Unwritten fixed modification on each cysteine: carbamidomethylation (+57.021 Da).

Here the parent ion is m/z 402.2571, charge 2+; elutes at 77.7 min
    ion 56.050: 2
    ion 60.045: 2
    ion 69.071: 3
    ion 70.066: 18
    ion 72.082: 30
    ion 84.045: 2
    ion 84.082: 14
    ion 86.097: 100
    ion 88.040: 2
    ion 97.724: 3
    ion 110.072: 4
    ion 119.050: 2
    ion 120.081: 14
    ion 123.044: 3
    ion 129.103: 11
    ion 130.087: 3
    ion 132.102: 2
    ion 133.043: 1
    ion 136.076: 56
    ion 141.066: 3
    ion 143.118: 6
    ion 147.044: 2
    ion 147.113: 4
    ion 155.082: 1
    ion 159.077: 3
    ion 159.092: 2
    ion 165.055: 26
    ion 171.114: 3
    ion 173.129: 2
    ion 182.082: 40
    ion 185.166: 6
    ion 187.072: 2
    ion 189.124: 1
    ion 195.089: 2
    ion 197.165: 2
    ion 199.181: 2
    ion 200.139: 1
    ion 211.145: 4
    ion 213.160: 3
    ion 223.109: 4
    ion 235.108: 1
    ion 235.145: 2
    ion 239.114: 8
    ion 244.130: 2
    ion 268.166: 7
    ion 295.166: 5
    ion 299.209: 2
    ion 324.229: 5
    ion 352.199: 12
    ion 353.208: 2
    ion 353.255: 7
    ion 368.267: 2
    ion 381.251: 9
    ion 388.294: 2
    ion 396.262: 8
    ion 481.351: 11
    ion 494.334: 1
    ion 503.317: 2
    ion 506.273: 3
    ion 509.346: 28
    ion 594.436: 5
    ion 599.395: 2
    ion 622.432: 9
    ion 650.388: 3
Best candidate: KGPLIIY
Probability correct: 75%
Also possible: none of these, 25%
Precursor neutral mass: 802.500 Da
What each peak is: 70.066 -> immonium P, 84.082 -> immonium K-NH3, 86.097 -> immonium L/I, 136.076 -> immonium Y, 155.082 -> int. GP, 182.082 -> y1, 211.145 -> int. PL, 268.166 -> int. GPL, 295.166 -> y2, 324.229 -> int. PLI, 368.267 -> a4, 381.251 -> int. GPLI, 396.262 -> b4, 481.351 -> a5, 509.346 -> b5, 594.436 -> a6, 622.432 -> b6

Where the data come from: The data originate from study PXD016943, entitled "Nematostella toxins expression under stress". This sample is of Nematostella vectensis origin. Digestion enzyme: trypsin. Recorded with HCD fragmentation (instrument: Q Exactive).